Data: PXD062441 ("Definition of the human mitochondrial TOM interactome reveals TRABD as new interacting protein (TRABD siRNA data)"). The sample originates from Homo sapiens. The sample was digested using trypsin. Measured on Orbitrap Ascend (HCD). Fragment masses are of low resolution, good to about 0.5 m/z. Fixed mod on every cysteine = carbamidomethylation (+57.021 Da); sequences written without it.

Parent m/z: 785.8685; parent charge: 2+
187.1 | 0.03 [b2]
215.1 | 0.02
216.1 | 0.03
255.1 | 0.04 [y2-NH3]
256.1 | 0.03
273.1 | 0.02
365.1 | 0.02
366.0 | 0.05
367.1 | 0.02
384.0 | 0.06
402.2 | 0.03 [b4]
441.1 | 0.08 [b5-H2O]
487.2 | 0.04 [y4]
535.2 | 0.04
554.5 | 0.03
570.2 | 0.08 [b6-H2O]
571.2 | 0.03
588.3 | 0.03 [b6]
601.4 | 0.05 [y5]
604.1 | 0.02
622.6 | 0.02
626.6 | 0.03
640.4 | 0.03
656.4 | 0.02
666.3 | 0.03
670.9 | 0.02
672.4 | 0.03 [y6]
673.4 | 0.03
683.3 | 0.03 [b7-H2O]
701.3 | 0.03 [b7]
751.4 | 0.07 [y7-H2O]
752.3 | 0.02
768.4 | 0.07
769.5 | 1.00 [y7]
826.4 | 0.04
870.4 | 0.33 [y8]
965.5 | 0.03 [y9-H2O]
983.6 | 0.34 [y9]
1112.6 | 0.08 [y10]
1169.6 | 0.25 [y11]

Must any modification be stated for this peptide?
Yes, the peptide has a heavy SILAC label on R15.

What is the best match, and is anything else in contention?
EGSQGELTPANSQSR[+10.0083] (prob. 0.99)

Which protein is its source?
COP9 signalosome complex subunit 1 (GPS1, Q13098), residues 472 to 486.

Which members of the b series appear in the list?
b2, b4, b6 and b7.

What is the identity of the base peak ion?
Ion y7 is the peak at m/z 769.5: the last 7 residues (PANSQSR), charge 1+.

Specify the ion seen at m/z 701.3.
Ion: b7. m/z: 701.3. Corresponds to the first 7 residues (EGSQGEL), charge 1+.